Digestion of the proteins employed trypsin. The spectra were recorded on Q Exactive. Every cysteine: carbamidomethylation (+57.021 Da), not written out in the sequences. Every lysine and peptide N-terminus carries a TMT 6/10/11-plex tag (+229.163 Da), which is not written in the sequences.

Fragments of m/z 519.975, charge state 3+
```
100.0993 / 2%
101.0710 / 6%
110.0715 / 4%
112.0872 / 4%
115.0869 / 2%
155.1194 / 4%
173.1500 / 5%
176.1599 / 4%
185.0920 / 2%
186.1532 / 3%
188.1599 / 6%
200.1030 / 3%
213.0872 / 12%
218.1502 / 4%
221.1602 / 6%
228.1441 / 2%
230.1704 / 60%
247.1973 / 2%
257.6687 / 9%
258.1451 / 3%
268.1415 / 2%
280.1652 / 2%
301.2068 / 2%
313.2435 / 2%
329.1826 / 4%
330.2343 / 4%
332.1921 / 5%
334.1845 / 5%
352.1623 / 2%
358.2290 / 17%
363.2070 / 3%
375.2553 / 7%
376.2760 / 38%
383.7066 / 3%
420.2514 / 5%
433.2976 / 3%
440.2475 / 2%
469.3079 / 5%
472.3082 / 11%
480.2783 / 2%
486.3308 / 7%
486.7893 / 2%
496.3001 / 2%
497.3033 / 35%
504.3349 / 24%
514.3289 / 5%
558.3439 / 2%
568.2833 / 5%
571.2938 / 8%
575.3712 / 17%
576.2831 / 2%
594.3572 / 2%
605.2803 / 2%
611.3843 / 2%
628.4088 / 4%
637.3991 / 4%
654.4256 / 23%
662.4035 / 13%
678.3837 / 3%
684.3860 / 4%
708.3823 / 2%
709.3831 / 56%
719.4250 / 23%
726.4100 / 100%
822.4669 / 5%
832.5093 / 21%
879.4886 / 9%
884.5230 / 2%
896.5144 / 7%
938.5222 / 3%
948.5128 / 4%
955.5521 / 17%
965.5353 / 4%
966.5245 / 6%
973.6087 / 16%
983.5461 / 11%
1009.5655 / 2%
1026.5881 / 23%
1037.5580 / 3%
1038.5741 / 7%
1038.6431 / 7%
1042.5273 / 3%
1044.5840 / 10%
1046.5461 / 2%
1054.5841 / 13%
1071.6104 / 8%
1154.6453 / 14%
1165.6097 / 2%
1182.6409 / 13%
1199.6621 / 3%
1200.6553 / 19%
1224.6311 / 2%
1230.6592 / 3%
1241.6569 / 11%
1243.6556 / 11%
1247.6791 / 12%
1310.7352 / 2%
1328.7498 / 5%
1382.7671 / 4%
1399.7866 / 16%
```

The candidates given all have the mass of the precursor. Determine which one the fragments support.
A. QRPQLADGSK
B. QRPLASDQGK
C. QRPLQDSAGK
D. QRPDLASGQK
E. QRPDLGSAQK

QRPDLGSAQK, option E. Matched b and y ion counts: 8 for A, 8 for B, 10 for C, 13 for D and 17 for E.

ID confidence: firm, 99%
Marked peaks: b4 726.4100, whole tag 230.1704, b4-NH3 709.3831, y1 376.2760, b2-NH3 497.3033, y2 504.3349, y5 719.4250, a8 1026.5881, y6 832.5093, y3 575.3712, a7 955.5521, b1 358.2290, a9 1154.6453, b9 1182.6409, b8 1054.5841, y4 662.4035, int PD 213.0872, b7 983.5461, y8 1044.5840, b6-NH3 879.4886, b2++ 257.6687, b6 896.5144, a2 486.3308, imm Q 101.0710, b7-NH3 966.5245, b5++ 420.2514, b2 514.3289, b5-NH3 822.4669, imm R-NH3 112.0872, b7-H2O 965.5353, a1 330.2343, int LGSA 329.1826, b8-NH3 1037.5580, int LGS 258.1451, int AQ 200.1030, b3 611.3843, int PD-CO 185.0920, y3-NH3 558.3439, b9-NH3 1165.6097, b3-NH3 594.3572, b6-NH3++ 440.2475